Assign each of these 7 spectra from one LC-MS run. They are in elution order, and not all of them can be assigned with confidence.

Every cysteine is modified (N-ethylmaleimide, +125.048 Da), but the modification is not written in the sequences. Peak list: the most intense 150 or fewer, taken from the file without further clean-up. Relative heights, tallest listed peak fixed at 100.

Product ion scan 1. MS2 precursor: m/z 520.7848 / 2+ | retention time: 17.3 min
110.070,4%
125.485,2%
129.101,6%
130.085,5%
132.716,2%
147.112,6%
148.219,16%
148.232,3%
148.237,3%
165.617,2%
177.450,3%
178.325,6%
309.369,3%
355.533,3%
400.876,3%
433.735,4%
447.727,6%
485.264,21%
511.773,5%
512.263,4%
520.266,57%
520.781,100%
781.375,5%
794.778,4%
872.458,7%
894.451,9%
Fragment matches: nothing assigned
Peptide: unidentified

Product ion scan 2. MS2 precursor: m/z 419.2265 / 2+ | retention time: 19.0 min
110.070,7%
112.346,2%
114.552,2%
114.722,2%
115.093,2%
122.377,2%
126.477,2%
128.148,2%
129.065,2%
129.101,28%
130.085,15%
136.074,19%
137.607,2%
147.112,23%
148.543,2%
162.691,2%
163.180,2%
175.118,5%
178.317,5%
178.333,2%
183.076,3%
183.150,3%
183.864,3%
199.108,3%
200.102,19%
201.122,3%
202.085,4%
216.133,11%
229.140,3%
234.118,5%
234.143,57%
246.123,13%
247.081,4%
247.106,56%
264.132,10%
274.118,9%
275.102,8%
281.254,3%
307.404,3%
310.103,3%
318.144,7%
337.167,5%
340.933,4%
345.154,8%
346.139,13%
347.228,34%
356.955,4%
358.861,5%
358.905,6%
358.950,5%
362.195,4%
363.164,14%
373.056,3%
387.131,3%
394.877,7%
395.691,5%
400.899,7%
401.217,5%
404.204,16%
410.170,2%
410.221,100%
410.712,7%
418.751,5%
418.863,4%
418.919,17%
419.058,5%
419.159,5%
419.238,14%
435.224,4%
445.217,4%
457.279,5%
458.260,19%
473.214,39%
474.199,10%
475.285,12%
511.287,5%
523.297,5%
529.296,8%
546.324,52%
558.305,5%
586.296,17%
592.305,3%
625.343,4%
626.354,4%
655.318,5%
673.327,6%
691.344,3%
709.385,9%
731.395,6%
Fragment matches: y1 +K = 147.11; y2 +S = 234.14; y3 +I = 347.23; y4 +Q = 475.29; y5 +A = 546.32; y6 +Y = 709.39; b3 +QYA = 363.16; b6 +QIS = 691.34; y1-H2O = 129.10; y1-NH3 = 130.09; y2-H2O = 216.13; y4-H2O = 457.28; y4-NH3 = 458.26; y4-H2O++ = 229.14; y5-NH3 = 529.30; b2-H2O = 274.12; b2-NH3 = 275.10; b3-H2O = 345.15; b3-NH3 = 346.14; b4-H2O = 473.21; b4-NH3 = 474.20; b5-H2O = 586.30; b6-H2O = 673.33; a2 = 264.13; parent-H2O++ = 410.22; parent-NH3++ = 410.71; internal-AQ = 200.10; internal-IS = 201.12; Imm-Y = 136.07
Peptide: QYAQISK (0.98)
Mods: none; Theoretical neutral mass: 836.4392 Da; Backbone bonds with an ion: 6 of 6; Species: Rhodotorula toruloides; Stretches of unproven order: none

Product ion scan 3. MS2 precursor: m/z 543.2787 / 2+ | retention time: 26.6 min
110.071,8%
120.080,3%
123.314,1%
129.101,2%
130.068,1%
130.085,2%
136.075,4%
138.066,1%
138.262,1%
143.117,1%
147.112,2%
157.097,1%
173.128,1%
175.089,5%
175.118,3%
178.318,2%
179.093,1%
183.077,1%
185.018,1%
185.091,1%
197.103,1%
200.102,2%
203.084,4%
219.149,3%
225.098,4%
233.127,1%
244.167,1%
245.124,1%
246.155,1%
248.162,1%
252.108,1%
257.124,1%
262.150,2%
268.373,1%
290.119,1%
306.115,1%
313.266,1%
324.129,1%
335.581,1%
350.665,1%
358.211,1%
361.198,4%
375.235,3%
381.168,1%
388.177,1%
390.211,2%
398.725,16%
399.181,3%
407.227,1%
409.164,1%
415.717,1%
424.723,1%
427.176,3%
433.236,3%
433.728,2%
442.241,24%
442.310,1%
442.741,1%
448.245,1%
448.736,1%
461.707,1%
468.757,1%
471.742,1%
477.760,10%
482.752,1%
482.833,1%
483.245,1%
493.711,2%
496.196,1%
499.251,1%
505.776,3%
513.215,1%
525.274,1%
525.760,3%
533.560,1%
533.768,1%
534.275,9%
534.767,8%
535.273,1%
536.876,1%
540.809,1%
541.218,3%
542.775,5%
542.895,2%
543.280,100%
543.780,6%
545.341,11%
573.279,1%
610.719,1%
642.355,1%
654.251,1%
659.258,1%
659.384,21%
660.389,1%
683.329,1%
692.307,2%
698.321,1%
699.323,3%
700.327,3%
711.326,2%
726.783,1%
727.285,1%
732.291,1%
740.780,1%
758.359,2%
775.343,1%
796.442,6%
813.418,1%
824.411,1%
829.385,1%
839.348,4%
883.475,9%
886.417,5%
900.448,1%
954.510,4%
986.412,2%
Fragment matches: nothing assigned
Peptide: unknown

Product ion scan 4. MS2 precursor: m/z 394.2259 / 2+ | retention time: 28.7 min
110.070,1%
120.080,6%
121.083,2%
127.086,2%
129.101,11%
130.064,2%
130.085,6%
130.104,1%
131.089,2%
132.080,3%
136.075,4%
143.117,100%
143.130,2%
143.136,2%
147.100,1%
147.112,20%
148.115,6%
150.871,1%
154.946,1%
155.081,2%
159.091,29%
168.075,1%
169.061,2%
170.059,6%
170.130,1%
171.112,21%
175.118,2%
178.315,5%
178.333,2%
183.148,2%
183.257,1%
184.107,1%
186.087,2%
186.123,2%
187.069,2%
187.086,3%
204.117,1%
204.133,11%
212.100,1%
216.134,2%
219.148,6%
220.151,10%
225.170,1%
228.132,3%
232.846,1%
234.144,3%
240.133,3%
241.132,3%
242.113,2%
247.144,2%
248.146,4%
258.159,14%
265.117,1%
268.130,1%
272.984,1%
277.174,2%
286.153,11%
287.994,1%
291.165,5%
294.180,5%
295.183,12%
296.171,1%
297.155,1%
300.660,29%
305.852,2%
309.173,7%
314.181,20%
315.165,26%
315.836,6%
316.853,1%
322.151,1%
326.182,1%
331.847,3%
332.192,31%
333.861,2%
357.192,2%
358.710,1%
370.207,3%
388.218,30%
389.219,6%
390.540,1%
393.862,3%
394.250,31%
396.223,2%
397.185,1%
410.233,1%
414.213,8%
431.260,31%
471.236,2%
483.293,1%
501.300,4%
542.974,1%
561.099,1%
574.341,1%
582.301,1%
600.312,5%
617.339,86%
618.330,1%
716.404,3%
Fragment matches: y1 +K = 147.11; y2 +G = 204.13; y3 +Q = 332.19; y4 +V = 431.26; y4++ = 216.13; y5 +W = 617.34; y5++ = 309.17; y6 +V = 716.40; y6++ = 358.71; b2 +AV = 171.11; b3 +W = 357.19; y1-H2O = 129.10; y1-NH3 = 130.09; y2-H2O = 186.12; y3-H2O = 314.18; y3-NH3 = 315.17; y5-NH3 = 600.31; y5-NH3++ = 300.66; a2 = 143.12; internal-QG = 186.09; internal-VQ = 228.13; internal-VW-CO = 258.16; internal-VW = 286.15; internal-WVQ = 414.21; internal-WVQG = 471.24; Imm-W = 159.09; y1-H2O isotope = 130.10; y1-NH3 isotope = 131.09; y1 isotope = 148.12
Peptide: AVWVQGK (0.90)
Mods: none; Theoretical neutral mass: 786.4388 Da; Backbone bonds with an ion: 6 of 6; Stretches of unproven order: none

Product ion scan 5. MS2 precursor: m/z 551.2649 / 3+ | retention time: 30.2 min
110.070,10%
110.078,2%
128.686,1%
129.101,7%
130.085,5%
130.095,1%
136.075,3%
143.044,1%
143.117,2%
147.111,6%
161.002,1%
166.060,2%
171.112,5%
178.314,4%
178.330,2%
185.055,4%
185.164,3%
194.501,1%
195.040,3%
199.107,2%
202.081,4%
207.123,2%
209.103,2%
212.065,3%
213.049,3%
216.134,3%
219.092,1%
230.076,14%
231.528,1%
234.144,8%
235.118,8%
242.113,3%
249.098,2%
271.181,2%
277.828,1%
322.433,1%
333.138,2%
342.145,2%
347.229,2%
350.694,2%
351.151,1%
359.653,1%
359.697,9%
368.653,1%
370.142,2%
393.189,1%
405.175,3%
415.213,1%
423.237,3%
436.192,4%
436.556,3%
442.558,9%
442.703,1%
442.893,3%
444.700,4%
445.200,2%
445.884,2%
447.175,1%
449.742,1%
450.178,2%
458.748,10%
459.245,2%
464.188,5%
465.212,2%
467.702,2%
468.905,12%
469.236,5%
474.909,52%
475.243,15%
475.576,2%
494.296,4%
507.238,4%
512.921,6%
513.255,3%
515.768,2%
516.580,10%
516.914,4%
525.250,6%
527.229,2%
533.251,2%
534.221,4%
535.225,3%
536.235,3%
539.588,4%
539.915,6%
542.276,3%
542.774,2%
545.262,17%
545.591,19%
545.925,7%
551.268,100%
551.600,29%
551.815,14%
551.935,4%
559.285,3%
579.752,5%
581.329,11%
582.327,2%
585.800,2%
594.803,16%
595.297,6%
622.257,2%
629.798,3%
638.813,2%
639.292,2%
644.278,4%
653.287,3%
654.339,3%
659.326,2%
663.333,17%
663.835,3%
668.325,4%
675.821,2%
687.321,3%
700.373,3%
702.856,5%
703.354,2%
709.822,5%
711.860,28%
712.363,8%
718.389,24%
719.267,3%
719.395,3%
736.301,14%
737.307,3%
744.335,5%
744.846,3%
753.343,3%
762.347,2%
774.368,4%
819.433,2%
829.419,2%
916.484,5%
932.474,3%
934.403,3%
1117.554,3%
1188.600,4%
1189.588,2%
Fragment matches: nothing assigned
Peptide: not identified

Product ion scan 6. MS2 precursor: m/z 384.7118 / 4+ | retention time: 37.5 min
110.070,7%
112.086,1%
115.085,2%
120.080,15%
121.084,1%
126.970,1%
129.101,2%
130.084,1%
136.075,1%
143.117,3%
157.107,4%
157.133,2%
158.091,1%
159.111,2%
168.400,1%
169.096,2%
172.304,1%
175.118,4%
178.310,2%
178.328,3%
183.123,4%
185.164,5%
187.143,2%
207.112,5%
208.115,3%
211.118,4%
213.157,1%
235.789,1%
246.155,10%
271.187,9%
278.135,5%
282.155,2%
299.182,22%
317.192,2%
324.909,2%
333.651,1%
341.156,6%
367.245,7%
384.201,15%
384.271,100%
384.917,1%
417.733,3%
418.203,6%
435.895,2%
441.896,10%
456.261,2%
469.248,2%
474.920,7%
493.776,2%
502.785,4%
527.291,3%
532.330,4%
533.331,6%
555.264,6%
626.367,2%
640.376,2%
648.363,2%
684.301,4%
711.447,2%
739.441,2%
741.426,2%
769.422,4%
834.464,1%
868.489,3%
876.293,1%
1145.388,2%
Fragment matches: nothing assigned
Peptide: unknown

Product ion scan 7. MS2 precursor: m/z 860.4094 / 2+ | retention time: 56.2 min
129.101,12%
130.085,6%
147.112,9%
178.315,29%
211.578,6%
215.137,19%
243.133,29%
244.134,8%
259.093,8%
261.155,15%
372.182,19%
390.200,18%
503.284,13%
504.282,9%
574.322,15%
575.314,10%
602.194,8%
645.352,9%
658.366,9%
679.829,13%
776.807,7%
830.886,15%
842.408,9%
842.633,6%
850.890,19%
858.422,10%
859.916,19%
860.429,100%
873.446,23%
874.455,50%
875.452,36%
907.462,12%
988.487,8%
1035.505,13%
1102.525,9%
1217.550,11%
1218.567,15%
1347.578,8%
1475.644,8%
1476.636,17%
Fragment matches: nothing assigned
Peptide: no peptide assigned

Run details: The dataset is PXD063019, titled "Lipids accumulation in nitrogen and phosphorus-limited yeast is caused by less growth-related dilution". The study covers Yarrowia lipolytica and Rhodotorula toruloides. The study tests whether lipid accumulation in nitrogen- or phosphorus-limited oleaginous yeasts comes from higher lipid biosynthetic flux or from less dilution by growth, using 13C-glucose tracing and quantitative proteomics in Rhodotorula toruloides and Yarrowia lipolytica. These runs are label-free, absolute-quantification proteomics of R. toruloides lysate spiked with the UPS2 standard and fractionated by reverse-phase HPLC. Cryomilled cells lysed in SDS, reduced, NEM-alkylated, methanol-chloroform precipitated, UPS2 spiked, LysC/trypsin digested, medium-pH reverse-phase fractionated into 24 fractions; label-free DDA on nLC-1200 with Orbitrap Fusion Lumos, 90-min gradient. Recorded for this sample: strain: IFO0880; material: cells; method: label-free data-dependent acquisition, Orbitrap Fusion Lumos. The protease here was trypsin. Fragmentation: HCD.